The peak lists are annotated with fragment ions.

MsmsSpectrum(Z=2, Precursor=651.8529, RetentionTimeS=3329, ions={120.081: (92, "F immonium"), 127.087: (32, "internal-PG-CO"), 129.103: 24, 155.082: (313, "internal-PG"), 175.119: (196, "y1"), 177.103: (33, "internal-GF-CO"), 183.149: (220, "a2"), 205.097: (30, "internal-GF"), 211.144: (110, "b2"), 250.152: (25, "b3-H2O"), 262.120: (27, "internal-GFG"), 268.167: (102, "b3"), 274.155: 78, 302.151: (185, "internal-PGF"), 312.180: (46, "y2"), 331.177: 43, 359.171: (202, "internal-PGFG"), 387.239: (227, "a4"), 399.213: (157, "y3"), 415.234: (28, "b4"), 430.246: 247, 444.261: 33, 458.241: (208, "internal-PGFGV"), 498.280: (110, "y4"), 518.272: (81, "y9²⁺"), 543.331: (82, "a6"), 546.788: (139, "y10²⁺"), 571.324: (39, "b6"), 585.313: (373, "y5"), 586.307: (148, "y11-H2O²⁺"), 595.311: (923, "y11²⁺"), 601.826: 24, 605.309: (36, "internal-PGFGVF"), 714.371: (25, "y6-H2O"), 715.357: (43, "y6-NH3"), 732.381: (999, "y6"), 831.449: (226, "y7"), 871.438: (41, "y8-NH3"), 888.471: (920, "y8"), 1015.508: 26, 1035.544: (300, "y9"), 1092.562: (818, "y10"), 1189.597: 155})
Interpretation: LPGFGVFSVSHR
Estimated confidence: firm
Modified residues: none
Backbone bonds with an ion: 11 of 11
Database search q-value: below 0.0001
From protein: DNA-binding protein HU (BruAb1_1111, Q57D32)
Position in protein: 44-55
Observed mass: 1301.691 Da
Residues whose order the peaks leave open: none

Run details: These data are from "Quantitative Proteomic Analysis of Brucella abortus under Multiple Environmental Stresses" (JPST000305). The sample comes from Brucella abortus. Experimental condition: strain: 104-M; material: cells. The peptides result from digestion with trypsin. The mass spectrometer was Q Exactive.